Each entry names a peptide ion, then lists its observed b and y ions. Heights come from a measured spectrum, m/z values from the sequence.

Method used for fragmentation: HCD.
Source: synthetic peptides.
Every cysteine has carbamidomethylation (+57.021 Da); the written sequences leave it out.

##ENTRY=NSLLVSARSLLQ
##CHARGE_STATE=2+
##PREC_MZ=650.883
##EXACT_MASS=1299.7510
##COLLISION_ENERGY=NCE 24
#Ion m/z,height,annotation
147.076,547,y(1)
202.082,173,b(2)
260.160,270,y(2)
315.166,803,b(3)
373.245,14,y(3)
428.250,653,b(4)
437.261,21,y(8)++
460.277,41,y(4)
464.764,15,b(9)++
493.803,25,y(9)++
521.306,56,b(10)++
527.319,247,b(5)
550.345,74,y(10)++
577.848,60,b(11)++
593.861,20,y(11)++
614.351,120,b(6)
616.378,181,y(5)
685.388,29,b(7)
687.415,443,y(6)
774.447,1000,y(7)
841.489,70,b(8)
873.515,707,y(8)
928.521,22,b(9)
986.599,412,y(9)
1041.605,187,b(10)
1099.683,95,y(10)
1154.689,288,b(11)

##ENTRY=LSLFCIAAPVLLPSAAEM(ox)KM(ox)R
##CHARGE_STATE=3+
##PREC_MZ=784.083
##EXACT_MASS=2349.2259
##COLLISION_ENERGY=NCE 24
#Ion m/z,height,annotation
175.119,8,y(1)
201.123,65,b(2)
299.146,2,y(4)++
314.207,122,b(3)
322.154,8,y(2)
434.704,3,y(7)++
450.249,5,y(3)
461.276,104,b(4)
478.220,4,y(8)++
526.747,123,y(9)++
583.289,34,y(10)++
597.285,7,y(4)
621.307,109,b(5)
639.831,30,y(11)++
689.365,19,y(12)++
734.391,79,b(6)
737.891,657,y(13)++
773.410,493,y(14)++
797.364,14,y(6)
805.428,46,b(7)
808.929,1000,y(15)++
865.471,424,y(16)++
868.402,6,y(7)
876.465,47,b(8)
945.486,482,y(17)++
955.434,9,y(8)
1019.020,203,y(18)++
1052.486,212,y(9)
1072.586,16,b(10)
1075.562,21,y(19)++
1119.078,14,y(20)++
1165.570,29,y(10)
1185.670,11,b(11)
1278.654,13,y(11)
1298.754,2,b(12)
1474.776,27,y(13)
1545.813,2,y(14)

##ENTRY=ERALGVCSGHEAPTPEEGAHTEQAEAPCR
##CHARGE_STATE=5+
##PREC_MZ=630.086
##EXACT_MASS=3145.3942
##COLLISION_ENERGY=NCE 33
#Ion m/z,height,annotation
175.119,228,y(1)
216.605,194,y(3)++
252.123,30,y(4)++
335.150,108,y(2)
432.202,766,y(3)
437.216,39,b(8)++
489.233,29,b(14)+++
503.239,527,y(4)
527.294,83,b(5)
534.256,223,b(10)++
561.246,166,y(15)+++
598.777,674,b(11)++
599.767,210,y(10)++
626.362,83,b(6)
632.282,259,y(5)
634.296,1000,b(12)++
635.286,397,y(11)++
650.299,41,b(19)+++
663.796,170,y(12)++
682.822,82,b(13)++
703.319,161,y(6)
728.318,136,y(13)++
733.346,264,b(14)++
772.682,109,b(22)+++
792.839,82,y(14)++
815.368,107,b(23)+++
831.378,96,y(7)
839.047,52,b(24)+++
841.365,237,y(15)++
846.394,55,b(16)++
873.425,78,b(8)
930.446,89,b(9)
1061.468,85,y(9)
1198.527,44,y(10)

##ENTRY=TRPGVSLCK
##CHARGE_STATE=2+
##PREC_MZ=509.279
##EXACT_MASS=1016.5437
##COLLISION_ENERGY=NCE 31
#Ion m/z,height,annotation
147.113,732,y(1)
258.156,452,b(2)
299.669,75,b(6)++
307.143,975,y(2)
356.211,89,b(7)++
380.705,107,y(7)++
420.228,109,y(3)
436.226,113,b(8)++
458.755,105,y(8)++
507.260,213,y(4)
511.299,275,b(5)
598.331,392,b(6)
663.349,156,y(6)
711.415,1000,b(7)
760.402,594,y(7)
871.445,485,b(8)

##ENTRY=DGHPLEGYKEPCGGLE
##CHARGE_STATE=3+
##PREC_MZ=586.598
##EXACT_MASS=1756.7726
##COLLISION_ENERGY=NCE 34
#Ion m/z,height,annotation
148.060,1000,y(1)
173.056,9,b(2)
261.145,165,y(2)
310.115,560,b(3)
318.166,7,y(3)
325.151,23,b(6)++
353.661,6,b(7)++
375.187,7,y(4)
407.167,31,b(4)
520.251,76,b(5)
563.762,81,b(10)++
612.288,28,b(11)++
632.271,27,y(6)
649.294,93,b(6)
692.304,19,b(12)++
706.315,66,b(7)
720.814,13,b(13)++
749.325,110,b(14)++
805.867,21,b(15)++
869.379,77,b(8)
997.474,16,b(9)
1109.493,13,y(10)
1126.516,16,b(10)

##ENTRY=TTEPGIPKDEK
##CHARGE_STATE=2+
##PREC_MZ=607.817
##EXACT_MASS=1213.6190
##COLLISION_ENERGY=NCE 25
#Ion m/z,height,annotation
147.113,64,y(1)
203.103,150,b(2)
276.155,242,y(2)
332.145,105,b(3)
442.248,472,y(8)++
506.769,195,y(9)++
599.304,322,b(6)
616.330,377,y(5)
786.436,58,y(7)
883.488,1000,y(8)
939.478,192,b(9)
1012.531,88,y(9)

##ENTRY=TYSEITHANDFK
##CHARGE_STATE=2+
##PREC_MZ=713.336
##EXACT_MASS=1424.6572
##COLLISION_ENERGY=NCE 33
#Ion m/z,height,annotation
147.113,366,y(1)
265.118,760,b(2)
294.181,1000,y(2)
352.150,222,b(3)
366.177,60,y(6)++
409.208,86,y(3)
416.695,64,b(7)++
416.701,64,y(7)++
473.243,67,y(8)++
481.193,164,b(4)
523.251,329,y(4)
537.764,57,y(9)++
581.280,267,y(10)++
594.277,625,b(5)
594.288,625,y(5)
662.812,92,y(11)++
695.325,49,b(6)
731.347,616,y(6)
832.384,947,b(7)
832.395,947,y(7)
903.421,93,b(8)
945.479,371,y(8)
1017.464,33,b(9)
1074.521,206,y(9)
1132.491,269,b(10)
1161.553,865,y(10)
1279.559,32,b(11)
1324.617,29,y(11)

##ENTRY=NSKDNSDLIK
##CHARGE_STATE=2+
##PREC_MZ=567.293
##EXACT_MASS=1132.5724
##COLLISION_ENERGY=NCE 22
#Ion m/z,height,annotation
147.113,540,y(1)
202.082,224,b(2)
260.197,210,y(2)
330.177,71,b(3)
373.281,353,y(3)
437.699,54,b(8)++
445.204,152,b(4)
466.756,1000,y(8)++
494.241,51,b(9)++
510.272,710,y(9)++
575.340,72,y(5)
689.383,171,y(6)
761.306,335,b(7)
804.410,639,y(7)
874.390,291,b(8)
932.505,289,y(8)
987.474,404,b(9)
1019.537,28,y(9)

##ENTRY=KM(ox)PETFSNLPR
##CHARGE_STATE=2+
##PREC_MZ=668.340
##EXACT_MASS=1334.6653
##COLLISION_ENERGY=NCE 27
#Ion m/z,height,annotation
175.119,8,y(1)
272.172,39,y(2)
276.138,328,b(2)
385.256,11,y(3)
499.299,10,y(4)
502.233,9,b(4)
530.775,141,y(9)++
586.331,37,y(5)
603.281,5,b(5)
604.292,205,y(10)++
733.399,42,y(6)
750.349,2,b(6)
834.447,87,y(7)
951.424,3,b(8)
963.489,27,y(8)
1060.542,1000,y(9)
1064.508,9,b(9)
1207.578,46,y(10)

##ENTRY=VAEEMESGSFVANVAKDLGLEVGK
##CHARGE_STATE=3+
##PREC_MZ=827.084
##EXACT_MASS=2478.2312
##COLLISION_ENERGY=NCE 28
#Ion m/z,height,annotation
147.113,69,y(1)
171.113,1000,b(2)
204.134,248,y(2)
300.155,540,b(3)
303.203,205,y(3)
429.198,538,b(4)
432.245,114,y(4)
515.301,49,y(10)++
545.329,37,y(5)
560.238,172,b(5)
564.835,26,y(11)++
602.351,156,y(6)
621.856,67,y(12)++
657.375,178,y(13)++
689.281,113,b(6)
706.909,114,y(14)++
715.435,123,y(7)
776.313,49,b(7)
780.443,156,y(15)++
823.959,181,y(16)++
830.462,111,y(8)
852.470,592,y(17)++
895.986,980,y(18)++
958.557,65,y(9)
960.507,854,y(19)++
1026.027,580,y(20)++
1029.594,291,y(10)
1090.549,350,y(21)++
1128.662,57,y(11)
1190.589,80,y(23)++
1242.705,96,y(12)
1313.742,135,y(13)

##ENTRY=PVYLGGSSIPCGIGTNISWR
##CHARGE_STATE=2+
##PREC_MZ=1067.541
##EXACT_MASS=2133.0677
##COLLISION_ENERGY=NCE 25
#Ion m/z,height,annotation
175.119,55,y(1)
197.128,113,b(2)
360.192,241,b(3)
361.198,67,y(2)
448.230,104,y(3)
473.276,120,b(4)
530.297,49,b(5)
561.314,27,y(4)
587.319,51,b(6)
630.811,17,y(11)++
674.351,84,b(7)
675.357,53,y(5)
687.353,7,y(12)++
761.383,113,b(8)
776.405,23,y(6)
831.407,6,y(16)++
833.426,149,y(7)
874.467,185,b(9)
887.949,17,y(17)++
946.510,25,y(8)
969.481,49,y(18)++
1003.532,53,y(9)
1163.563,21,y(10)
1260.615,1000,y(11)
1301.656,27,b(13)
1358.677,10,b(14)
1373.699,65,y(12)
1460.731,63,y(13)
1547.763,31,y(14)
1604.785,48,y(15)
1661.806,99,y(16)
1686.852,9,b(17)
1774.891,26,y(17)
1937.954,7,y(18)

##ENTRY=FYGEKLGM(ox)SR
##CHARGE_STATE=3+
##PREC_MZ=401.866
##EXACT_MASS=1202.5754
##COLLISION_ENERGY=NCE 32
#Ion m/z,height,annotation
175.119,312,y(1)
262.151,122,y(2)
311.139,46,b(2)
354.197,376,y(6)++
368.160,21,b(3)
409.186,45,y(3)
418.718,60,y(7)++
447.229,361,y(8)++
466.208,1000,y(4)
471.723,23,b(8)++
528.761,205,y(9)++
579.292,901,y(5)
707.387,198,y(6)
836.429,29,y(7)
893.451,35,y(8)
942.439,14,b(8)

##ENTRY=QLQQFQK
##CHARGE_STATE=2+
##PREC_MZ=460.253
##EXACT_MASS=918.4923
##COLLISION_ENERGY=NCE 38
#Ion m/z,height,annotation
147.113,1000,y(1)
242.150,312,b(2)
275.171,435,y(2)
370.208,258,b(3)
422.240,680,y(3)
550.298,235,y(4)
678.357,214,y(5)
773.394,34,b(6)
791.441,120,y(6)

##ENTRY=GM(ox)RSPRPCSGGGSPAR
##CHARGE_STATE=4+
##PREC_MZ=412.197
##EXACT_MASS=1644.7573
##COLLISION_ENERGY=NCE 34
#Ion m/z,height,annotation
172.108,453,y(3)++
175.119,423,y(1)
244.135,32,y(5)++
246.156,446,y(2)
343.209,1000,y(3)
351.179,94,b(6)++
361.165,49,b(3)
399.706,51,b(7)++
430.241,94,y(4)
479.721,180,b(8)++
487.262,142,y(5)
523.237,110,b(9)++
544.284,154,y(6)
551.748,122,b(10)++
580.258,158,b(11)++
601.305,130,y(7)
608.769,299,b(12)++